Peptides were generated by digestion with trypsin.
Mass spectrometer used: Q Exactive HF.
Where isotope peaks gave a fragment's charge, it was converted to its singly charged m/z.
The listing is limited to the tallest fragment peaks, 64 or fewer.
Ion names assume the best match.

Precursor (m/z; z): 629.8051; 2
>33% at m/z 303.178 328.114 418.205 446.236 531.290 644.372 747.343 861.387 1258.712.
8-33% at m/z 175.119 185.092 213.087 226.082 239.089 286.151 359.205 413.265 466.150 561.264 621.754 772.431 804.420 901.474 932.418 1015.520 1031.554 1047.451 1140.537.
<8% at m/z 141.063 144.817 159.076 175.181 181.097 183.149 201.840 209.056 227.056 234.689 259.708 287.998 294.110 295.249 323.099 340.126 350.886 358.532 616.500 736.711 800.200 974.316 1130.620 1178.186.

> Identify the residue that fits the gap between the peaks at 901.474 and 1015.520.
Subtraction gives 114.046, which matches the residue mass of asparagine (N) (114.043).

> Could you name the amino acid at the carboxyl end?
R, that is, arginine.

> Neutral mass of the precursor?
M = (m/z − 1.00728) × 2 = 1257.596 Da.

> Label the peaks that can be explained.
175.119: y1 +R; 303.178: y2 +Q; 418.205: y3 +D; 531.290: y4 +L; 644.372: y5 +L; 772.431: y6 +Q; 901.474: y7 +E; 1015.520: y8 +N; 286.151: y2-NH3; 226.082: b2-H2O; 340.126: b3-H2O

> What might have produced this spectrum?
ENNEQLLDQR - very strong, 99%

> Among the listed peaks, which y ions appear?
y1, y2, y3, y4, y5, y6, y7 and y8.

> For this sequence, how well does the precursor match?
Error in ppm: +0.6 (calculated m/z 629.8047).

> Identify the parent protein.
Transcription termination factor 2 (Ttf2, Q5NC05), residues 157 to 166.

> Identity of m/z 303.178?
m/z 303.178 is y2: the last 2 residues (QR), charge 1+.